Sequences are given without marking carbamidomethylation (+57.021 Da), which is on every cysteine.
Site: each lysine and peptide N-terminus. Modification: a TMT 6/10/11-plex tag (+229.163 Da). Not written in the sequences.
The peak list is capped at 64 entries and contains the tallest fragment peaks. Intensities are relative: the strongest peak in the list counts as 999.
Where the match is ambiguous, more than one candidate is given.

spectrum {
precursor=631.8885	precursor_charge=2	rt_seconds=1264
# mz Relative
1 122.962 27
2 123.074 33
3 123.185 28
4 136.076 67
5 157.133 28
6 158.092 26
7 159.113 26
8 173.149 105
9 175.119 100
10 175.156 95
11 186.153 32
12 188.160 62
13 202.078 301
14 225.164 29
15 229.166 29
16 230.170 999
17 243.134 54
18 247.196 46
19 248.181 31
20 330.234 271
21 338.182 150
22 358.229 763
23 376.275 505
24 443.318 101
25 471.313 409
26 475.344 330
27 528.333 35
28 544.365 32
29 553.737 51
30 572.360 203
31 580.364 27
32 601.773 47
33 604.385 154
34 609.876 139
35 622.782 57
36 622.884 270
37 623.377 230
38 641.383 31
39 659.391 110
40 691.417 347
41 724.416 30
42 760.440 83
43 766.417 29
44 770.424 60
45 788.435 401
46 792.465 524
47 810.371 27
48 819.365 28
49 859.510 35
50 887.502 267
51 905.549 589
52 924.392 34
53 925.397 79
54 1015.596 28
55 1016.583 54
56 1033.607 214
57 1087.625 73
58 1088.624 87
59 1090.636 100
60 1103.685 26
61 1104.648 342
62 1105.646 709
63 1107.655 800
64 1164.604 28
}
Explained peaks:
376.275	y(1) +K
475.344	y(2) +V
604.385	y(3) +E
691.417	y(4) +S
792.465	y(5) +T
905.549	y(6) +L
358.229	b(1) +Q
471.313	b(2) +L
572.360	b(3) +T
659.391	b(4) +S
788.435	b(5) +E
887.502	b(6) +V
641.383	b(4)-18
770.424	b(5)-18
330.234	a(1)
443.318	a(2)
544.365	a(3)
760.440	a(5)
859.510	a(6)
622.884	prec-18^2
623.377	prec-17^2
230.170	cleaved tag
Candidate: QLTSEVK - 99%
Molecular formula: C50[13C]8H101N11[15N]2O17
Monoisotopic mass: 1261.7647 Da
Mass error: -1.8 ppm
Bonds covered: 6 of 6
Residues whose order the peaks leave open: none

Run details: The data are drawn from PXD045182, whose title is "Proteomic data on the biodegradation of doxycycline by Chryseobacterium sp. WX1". Sample from Chryseobacterium sp. P567. Recorded for this sample: strain: WX1; material: cells; time: 24 h; medium: doxycycline degradation medium. Proteolysis was carried out with trypsin. The spectra come from Orbitrap Exploris 480, and fragmentation was by HCD.